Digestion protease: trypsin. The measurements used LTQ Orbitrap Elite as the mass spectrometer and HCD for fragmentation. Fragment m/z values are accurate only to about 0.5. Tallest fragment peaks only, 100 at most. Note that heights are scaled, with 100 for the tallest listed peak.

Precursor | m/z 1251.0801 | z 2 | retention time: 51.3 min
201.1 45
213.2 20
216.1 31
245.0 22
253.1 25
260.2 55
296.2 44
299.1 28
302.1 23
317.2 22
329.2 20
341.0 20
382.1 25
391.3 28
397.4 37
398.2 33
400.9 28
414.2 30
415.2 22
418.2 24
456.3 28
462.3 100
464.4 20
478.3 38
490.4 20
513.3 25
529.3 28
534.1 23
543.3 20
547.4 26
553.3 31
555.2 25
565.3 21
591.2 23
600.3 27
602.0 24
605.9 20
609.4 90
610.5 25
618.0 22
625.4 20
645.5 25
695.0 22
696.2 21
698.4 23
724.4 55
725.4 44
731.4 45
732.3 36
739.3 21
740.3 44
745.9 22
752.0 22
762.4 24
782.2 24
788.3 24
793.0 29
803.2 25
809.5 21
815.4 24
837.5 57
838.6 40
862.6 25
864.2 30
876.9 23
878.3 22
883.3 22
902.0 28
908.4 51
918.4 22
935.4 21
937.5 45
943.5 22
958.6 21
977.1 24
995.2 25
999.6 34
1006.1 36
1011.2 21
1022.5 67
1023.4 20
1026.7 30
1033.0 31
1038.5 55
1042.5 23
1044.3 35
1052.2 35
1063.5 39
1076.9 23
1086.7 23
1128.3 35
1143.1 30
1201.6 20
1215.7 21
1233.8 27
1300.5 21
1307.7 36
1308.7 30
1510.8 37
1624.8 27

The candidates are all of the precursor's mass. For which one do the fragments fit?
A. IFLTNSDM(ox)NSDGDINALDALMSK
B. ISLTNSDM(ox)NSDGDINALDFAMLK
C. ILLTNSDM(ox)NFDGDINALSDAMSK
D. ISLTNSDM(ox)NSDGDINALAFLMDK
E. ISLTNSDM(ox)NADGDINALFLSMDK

B
b and y ions matched to peaks: 4 for A, 17 for B, 1 for C, 13 for D and 10 for E.

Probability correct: 99%
Labelled peaks: 462.3 y4; 609.4 y5; 1022.5 y9; 837.5 y7; 724.4 y6; 260.2 y2; 908.4 y8; 731.4 b7; 201.1 b2; 296.2 b3-H2O; 838.6 y7+i; 1307.7 y12; 1308.7 y12+i; 391.3 y3; 529.3 b5; 610.5 y5+i; 591.2 y5-H2O; 415.2 b4; 943.5 y17^2; 878.3 b8; 1023.4 y9+i